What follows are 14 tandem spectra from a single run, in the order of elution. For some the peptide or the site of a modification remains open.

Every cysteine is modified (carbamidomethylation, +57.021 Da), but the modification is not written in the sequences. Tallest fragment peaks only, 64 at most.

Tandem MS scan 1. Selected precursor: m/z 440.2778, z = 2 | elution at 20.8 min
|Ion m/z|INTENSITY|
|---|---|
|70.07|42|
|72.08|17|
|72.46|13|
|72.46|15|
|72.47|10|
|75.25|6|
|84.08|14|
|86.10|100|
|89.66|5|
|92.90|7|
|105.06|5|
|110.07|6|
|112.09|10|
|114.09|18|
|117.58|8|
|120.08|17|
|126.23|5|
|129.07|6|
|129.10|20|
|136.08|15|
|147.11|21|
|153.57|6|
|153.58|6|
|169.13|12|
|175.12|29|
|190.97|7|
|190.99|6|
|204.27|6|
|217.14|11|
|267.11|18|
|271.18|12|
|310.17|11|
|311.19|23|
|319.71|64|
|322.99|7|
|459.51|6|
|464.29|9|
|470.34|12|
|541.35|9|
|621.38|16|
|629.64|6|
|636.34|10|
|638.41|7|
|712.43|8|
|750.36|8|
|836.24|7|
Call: AGLPPLRR (tentative)
Ions assigned:
mz,ion
175.12,y1 +R
271.18,y4^2 +PLR
638.41,y5 +P
319.71,y5^2
129.07,b2 +AG
621.38,y5-NH3
311.19,y5-NH3^2
70.07,imm P
86.10,imm L/I
112.09,imm R-NH3

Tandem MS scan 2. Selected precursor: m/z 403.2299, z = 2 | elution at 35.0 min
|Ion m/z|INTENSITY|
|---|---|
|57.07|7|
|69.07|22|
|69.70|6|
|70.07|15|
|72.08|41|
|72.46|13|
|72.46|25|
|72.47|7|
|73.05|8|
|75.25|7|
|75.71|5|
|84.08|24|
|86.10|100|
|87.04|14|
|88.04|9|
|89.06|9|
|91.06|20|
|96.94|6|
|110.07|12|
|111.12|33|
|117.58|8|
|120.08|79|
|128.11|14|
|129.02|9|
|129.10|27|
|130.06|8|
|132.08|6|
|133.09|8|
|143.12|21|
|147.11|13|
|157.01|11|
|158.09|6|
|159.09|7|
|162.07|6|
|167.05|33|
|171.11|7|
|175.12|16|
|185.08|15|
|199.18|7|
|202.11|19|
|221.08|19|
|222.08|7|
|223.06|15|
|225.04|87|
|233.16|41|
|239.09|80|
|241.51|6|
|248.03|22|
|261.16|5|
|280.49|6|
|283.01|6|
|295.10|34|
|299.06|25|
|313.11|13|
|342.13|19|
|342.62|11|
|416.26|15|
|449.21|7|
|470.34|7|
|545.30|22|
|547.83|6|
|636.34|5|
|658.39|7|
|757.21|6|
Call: FIEGLAR (tentative); else LFEVAAR (doubtful); else FLTTAPR (doubtful)
Ions assigned for the leading candidate:
mz,ion
175.12,y1 +R
416.26,y4 +GLA
545.30,y5 +E
658.39,y6 +I
261.16,b2 +FI
158.09,y1-NH3
233.16,a2
86.10,imm L/I
120.08,imm F

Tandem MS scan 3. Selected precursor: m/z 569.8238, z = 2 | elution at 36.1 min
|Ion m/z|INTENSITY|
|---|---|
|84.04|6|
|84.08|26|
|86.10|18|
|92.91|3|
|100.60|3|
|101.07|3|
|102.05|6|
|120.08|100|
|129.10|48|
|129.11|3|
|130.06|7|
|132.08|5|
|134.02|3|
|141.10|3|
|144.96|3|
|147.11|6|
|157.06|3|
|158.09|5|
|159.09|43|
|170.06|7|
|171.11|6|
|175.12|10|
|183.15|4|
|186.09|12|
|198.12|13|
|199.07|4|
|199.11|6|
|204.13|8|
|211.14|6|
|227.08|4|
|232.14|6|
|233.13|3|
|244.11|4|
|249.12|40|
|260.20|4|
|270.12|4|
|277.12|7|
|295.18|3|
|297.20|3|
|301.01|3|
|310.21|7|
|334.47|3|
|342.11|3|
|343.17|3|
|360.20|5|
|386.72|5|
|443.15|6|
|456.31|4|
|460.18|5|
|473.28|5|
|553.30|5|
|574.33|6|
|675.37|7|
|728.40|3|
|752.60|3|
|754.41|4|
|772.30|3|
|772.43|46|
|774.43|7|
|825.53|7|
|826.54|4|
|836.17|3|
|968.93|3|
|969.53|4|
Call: unassigned

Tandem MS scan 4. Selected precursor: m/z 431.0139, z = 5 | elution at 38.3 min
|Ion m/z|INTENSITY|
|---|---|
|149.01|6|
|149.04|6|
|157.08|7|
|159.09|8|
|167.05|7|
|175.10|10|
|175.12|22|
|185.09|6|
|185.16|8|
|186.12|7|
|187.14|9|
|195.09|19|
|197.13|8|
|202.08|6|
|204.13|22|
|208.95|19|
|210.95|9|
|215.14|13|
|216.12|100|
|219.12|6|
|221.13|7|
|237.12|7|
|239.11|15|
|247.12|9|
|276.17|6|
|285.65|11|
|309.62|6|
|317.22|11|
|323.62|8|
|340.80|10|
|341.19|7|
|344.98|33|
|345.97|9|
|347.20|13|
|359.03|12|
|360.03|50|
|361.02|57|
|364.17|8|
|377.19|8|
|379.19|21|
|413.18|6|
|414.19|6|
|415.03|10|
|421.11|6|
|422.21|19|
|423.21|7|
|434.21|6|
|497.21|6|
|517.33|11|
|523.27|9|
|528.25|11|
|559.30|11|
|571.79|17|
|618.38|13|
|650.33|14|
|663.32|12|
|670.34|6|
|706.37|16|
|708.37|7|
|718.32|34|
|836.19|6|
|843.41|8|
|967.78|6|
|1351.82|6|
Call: no confident match

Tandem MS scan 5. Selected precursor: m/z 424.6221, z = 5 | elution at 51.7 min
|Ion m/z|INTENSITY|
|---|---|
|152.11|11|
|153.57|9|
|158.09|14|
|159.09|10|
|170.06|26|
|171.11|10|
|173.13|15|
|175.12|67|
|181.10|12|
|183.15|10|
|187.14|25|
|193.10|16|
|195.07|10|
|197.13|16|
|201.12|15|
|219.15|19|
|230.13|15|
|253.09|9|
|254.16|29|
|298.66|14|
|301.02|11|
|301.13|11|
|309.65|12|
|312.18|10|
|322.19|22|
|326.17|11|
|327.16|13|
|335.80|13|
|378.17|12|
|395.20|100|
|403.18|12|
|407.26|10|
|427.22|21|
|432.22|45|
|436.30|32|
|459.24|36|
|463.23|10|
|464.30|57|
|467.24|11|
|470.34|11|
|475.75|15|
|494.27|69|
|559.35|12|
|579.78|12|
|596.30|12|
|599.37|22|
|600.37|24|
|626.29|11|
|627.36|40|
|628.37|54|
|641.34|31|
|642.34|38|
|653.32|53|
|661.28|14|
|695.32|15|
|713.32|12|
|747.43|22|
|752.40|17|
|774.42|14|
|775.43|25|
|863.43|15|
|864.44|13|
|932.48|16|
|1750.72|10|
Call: unassigned
Part of the spectrum fits: RPPLYFVGYR/3 at m/z 423.23, with y1 175.12, b2 254.16, y3 395.20, b4 464.30, y4 494.27, b5 627.36, y5 641.34, b6 774.42

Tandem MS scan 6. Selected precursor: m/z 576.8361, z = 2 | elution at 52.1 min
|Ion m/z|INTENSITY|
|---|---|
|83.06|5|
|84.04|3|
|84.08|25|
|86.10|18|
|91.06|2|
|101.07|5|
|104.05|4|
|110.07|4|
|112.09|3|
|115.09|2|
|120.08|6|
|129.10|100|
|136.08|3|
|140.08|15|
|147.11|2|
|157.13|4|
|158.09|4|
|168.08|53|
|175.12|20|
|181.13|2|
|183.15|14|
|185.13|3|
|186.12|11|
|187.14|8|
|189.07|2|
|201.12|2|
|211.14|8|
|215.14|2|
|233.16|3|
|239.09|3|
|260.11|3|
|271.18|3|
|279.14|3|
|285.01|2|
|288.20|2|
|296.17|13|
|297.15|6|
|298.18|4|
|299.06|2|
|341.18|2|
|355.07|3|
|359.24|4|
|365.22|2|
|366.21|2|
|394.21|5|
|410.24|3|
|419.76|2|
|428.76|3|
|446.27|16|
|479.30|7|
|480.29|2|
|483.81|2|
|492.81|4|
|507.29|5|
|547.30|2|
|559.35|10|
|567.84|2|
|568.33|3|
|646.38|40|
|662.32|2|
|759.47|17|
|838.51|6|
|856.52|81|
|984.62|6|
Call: unassigned

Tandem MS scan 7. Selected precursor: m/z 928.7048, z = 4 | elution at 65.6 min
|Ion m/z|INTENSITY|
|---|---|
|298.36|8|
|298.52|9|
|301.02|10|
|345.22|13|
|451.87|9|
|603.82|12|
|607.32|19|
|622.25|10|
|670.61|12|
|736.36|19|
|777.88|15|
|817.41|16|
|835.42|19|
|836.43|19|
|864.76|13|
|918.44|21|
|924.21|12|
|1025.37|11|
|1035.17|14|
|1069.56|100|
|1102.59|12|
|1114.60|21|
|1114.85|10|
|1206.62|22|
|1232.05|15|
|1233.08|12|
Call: unidentified

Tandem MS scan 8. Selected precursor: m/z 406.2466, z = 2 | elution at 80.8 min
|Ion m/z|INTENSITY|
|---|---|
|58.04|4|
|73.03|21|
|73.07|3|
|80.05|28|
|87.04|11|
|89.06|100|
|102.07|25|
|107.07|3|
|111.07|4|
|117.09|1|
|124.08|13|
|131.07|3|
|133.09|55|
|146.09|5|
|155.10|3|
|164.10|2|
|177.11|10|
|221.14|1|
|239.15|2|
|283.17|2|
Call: unassigned

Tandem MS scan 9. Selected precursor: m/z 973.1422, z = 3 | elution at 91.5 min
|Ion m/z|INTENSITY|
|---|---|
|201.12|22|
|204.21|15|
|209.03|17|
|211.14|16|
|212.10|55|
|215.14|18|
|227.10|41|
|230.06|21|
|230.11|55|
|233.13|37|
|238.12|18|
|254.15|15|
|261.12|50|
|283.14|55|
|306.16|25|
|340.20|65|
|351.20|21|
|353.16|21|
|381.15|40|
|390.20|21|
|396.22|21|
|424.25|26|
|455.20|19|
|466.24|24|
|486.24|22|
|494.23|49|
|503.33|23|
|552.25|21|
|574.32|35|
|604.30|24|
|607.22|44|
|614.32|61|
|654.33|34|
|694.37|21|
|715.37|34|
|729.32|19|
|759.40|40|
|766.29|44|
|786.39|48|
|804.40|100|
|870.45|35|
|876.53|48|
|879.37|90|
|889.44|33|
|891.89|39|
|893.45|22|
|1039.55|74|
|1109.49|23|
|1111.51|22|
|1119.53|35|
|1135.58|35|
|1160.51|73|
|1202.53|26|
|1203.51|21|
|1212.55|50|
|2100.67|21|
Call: unidentified

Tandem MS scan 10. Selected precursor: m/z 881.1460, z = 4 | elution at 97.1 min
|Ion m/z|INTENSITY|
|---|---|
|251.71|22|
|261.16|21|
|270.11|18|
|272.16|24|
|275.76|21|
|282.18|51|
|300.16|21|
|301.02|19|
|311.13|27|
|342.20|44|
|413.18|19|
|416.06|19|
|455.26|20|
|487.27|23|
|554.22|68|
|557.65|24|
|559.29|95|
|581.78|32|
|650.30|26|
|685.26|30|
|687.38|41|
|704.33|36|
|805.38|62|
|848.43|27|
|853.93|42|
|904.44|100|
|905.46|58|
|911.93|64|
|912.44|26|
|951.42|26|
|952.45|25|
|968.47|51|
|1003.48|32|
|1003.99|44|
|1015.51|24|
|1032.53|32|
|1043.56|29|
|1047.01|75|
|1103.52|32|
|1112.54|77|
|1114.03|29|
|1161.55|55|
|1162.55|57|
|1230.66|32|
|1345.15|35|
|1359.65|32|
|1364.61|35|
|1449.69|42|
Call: no reliable match

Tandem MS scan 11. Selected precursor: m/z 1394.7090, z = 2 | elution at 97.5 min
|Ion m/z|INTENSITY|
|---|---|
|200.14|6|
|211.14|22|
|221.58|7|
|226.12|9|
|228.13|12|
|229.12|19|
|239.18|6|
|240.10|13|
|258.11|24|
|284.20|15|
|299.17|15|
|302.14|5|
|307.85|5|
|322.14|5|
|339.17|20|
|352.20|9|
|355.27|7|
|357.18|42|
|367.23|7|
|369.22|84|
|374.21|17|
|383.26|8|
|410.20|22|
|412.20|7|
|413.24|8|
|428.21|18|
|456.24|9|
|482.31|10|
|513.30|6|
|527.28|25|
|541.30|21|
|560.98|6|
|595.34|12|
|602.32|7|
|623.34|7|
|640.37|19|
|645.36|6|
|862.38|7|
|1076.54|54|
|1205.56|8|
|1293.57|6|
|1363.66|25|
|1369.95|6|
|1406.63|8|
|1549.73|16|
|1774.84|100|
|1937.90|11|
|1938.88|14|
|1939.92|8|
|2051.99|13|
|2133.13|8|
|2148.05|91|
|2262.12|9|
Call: VEQWEAQQREGHAPQESRAAVIIR (tentative)
Ions assigned:
mz,ion
229.12,b2 +VE
357.18,b3 +Q
1549.73,b13
1774.84,b15 +PQ
339.17,b3-H2O
284.20,int AVI

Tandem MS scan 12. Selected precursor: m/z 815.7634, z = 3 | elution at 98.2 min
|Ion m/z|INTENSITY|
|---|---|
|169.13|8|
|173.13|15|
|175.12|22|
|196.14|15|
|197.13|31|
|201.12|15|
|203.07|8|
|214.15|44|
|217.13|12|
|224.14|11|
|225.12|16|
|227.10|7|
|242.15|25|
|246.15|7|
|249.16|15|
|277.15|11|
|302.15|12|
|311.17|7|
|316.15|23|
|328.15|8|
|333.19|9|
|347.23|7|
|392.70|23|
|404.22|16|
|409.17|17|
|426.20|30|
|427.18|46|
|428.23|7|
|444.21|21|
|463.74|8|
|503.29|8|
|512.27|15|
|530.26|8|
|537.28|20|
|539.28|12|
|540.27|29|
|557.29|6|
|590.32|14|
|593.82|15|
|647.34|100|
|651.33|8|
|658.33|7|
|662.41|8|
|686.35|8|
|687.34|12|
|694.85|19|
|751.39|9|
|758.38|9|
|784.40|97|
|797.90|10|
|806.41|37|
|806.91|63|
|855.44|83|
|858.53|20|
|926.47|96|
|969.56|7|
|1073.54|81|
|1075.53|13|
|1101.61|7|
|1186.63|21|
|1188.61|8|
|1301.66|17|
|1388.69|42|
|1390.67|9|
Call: no confident match

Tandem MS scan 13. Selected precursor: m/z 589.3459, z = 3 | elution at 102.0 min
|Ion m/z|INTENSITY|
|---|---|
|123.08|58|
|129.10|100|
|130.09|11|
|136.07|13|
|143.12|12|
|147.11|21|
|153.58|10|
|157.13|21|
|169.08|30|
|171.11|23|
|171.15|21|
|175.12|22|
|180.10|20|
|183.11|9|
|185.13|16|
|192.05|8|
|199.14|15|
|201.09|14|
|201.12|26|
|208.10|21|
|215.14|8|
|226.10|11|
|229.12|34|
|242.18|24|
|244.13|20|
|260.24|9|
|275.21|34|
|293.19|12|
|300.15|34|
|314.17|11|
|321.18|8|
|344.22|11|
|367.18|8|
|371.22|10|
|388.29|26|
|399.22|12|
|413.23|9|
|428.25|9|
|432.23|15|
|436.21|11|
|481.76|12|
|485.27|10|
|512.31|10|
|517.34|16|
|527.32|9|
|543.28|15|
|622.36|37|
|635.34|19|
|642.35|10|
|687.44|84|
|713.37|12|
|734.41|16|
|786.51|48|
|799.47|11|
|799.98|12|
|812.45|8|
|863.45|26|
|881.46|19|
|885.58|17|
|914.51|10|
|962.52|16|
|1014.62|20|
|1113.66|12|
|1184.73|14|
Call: no peptide assigned

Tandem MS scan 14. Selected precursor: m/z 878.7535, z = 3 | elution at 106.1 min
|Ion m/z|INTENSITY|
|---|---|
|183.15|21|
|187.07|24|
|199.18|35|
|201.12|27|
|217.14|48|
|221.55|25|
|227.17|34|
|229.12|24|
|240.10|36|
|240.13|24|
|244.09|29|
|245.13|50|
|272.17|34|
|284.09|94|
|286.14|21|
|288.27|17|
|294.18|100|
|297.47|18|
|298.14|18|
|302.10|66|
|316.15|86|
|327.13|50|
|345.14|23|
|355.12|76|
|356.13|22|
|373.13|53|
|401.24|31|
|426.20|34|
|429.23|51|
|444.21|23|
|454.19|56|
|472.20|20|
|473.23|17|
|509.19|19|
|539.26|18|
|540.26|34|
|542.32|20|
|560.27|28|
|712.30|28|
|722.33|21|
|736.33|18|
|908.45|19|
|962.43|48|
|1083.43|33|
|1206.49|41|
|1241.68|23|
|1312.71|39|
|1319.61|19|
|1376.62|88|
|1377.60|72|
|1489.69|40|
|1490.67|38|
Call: none found

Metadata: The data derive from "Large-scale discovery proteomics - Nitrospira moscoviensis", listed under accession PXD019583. The sample was taken from Nitrospira moscoviensis. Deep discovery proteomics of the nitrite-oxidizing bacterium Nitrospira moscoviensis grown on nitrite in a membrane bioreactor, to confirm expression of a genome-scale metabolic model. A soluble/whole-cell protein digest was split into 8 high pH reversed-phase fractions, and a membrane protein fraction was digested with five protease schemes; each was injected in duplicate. Sample details: run type: fraction series; strain: M-1; genome: NZ_CP011801.1; material: cells; medium: NOB mineral salts medium with nitrite; setting: membrane bioreactor, steady state; extract: soluble protein fraction, high pH reversed-phase fractionated; fraction: high pH fraction 6. Protein digestion was performed with trypsin. The spectra were recorded on Q Exactive.